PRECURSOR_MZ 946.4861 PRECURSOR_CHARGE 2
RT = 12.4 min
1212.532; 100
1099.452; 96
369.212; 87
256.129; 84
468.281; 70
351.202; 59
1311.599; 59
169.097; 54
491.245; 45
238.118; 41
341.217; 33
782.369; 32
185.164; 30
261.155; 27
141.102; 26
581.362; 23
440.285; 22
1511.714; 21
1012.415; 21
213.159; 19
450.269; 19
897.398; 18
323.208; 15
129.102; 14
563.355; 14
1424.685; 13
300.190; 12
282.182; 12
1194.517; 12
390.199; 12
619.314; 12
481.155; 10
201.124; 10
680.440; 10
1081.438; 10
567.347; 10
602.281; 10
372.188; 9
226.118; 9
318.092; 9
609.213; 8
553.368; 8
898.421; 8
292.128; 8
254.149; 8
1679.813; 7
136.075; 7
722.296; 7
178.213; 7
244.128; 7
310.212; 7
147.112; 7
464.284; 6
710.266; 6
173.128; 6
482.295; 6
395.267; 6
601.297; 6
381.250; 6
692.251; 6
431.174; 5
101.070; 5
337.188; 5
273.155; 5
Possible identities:
1. VLPASLVISDDYQTENK (0.99)
Modified residues: none
Error: +0.1 ppm
Share of listed intensity explained: 85%
Bonds covered: 15 of 16
Neutral mass: 1890.958 Da
Order taken from the database: V1-L2
Annotation:
y10 1212.532
y9 1099.452
internal-LPAS 369.212
internal-PAS 256.129
b5 468.281
y11 1311.599
internal-PA 169.097
y4 491.245
internal-PAS-H2O 238.118
y6 782.369
a2 185.164
y2 261.155
internal-PA-CO 141.102
b6 581.362
a5 440.285
y13 1511.714
y8 1012.415
b2 213.159
b5-H2O 450.269
y7 897.398
y1-H2O 129.102
b6-H2O 563.355
y12 1424.685
internal-SLV 300.190
internal-LPA 282.182
y10-H2O 1194.517
y3 390.199
y5 619.314
internal-SDDY 481.155
internal-SL 201.124
b7 680.440
y9-H2O 1081.438
y5-NH3 602.281
y3-H2O 372.188
internal-SDD 318.092
a6 553.368
internal-YQ 292.128
y15 1679.813
Imm-Y 136.075
y2-NH3 244.128
b3 310.212
y1 147.112
internal-SL-CO 173.128
y5-H2O 601.297
b4 381.250
internal-ISDD 431.174
Imm-Q 101.070

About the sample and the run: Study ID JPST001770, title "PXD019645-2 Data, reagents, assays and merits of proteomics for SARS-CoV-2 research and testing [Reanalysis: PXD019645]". The proteins underwent trypsin digestion. The mass spectrometer was Orbitrap Fusion Lumos.